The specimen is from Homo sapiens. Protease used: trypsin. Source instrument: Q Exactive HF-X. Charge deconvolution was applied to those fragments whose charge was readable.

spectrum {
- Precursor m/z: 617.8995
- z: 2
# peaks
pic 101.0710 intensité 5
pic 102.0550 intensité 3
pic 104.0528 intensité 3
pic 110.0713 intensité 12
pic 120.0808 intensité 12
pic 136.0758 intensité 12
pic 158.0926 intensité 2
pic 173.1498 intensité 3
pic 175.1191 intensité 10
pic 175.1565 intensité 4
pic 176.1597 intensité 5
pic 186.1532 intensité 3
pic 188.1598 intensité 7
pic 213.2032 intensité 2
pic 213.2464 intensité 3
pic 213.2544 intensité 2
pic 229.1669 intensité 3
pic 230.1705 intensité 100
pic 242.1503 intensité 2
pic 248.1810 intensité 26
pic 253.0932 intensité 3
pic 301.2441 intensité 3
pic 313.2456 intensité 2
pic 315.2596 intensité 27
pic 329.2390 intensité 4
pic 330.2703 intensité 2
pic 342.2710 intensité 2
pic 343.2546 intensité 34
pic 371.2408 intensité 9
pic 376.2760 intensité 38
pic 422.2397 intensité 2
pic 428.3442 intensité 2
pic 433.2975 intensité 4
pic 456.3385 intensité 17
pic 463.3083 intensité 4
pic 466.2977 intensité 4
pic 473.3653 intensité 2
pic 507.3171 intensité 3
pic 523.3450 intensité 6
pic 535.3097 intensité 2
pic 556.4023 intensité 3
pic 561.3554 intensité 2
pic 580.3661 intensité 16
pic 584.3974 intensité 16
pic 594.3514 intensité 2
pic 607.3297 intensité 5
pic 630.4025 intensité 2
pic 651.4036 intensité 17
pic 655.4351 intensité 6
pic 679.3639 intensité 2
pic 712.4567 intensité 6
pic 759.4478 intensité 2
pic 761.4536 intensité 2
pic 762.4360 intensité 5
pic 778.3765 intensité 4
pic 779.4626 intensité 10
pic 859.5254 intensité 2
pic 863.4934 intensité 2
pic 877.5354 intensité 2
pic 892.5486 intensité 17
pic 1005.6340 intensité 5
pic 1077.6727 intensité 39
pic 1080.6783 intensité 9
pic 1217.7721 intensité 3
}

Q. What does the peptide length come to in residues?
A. 7 amino acid residues.

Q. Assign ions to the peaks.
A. y1 +K(tmt) = 376.2760, y2 +F = 523.3450, y3 +G = 580.3661, y4 +A = 651.4036, y5 +Q = 779.4626, y6 +L = 892.5486, b1 +(tmt)-I = 343.2546, b2 +L = 456.3385, b3 +Q = 584.3974, b4 +A = 655.4351, b5 +G = 712.4567, b6 +F = 859.5254, y5-NH3 = 762.4360, a1 = 315.2596, a2 = 428.3442, a3 = 556.4023, internal LQ = 242.1503, imm Q = 101.0710, imm F = 120.0808, cleaved tag = 230.1705

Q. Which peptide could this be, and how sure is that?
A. (tmt)-ILQAGFK(tmt)
Match confidence: 0.99
Close rivals: nothing close

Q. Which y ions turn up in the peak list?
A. y1, y2, y3, y4, y5 and y6.

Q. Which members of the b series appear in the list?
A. b1, b2, b3, b4, b5 and b6.

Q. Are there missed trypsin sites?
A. None.